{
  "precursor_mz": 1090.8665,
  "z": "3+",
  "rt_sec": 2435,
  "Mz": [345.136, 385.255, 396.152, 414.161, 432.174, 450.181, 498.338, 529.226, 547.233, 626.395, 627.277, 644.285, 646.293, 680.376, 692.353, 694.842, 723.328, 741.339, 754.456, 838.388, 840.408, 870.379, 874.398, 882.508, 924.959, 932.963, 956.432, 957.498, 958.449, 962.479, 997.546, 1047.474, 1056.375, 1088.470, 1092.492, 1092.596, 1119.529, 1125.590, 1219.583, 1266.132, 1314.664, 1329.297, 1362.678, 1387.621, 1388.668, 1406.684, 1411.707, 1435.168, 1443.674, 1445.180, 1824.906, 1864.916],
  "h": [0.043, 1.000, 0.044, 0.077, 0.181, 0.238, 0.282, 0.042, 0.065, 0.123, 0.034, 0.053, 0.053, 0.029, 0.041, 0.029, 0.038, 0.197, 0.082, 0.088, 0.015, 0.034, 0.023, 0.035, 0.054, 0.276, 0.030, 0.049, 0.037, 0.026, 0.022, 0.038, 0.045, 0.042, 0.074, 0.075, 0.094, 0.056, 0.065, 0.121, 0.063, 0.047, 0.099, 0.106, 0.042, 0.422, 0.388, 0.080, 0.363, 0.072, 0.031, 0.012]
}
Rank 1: STSSSPPPPPPSSSLPQQEQEQDQQQLPLR [90%]
Calculated monoisotopic mass: 3269.5800 Da | Explained intensity: 61% | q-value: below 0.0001 | Measured neutral mass: 3269.578 Da
Peak assignments:
m/z 345.136: b4-H2O
m/z 385.255: y3
m/z 432.174: b5-H2O
m/z 450.181: b5
m/z 498.338: y4
m/z 529.226: b6-H2O
m/z 547.233: b6
m/z 626.395: y5
m/z 644.285: b7
m/z 723.328: b8-H2O
m/z 741.339: b8
m/z 754.456: y6
m/z 838.388: b9
m/z 882.508: y7
m/z 932.963: y15²⁺
m/z 997.546: y8
m/z 1119.529: b12
m/z 1125.590: y9
m/z 1362.678: y24²⁺
m/z 1388.668: b15-H2O
m/z 1406.684: b15
m/z 1864.916: y15

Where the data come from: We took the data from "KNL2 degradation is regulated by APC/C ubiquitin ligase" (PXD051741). Organism: Arabidopsis thaliana. Cleavage enzyme: trypsin. Mass spectrometer used: maXis.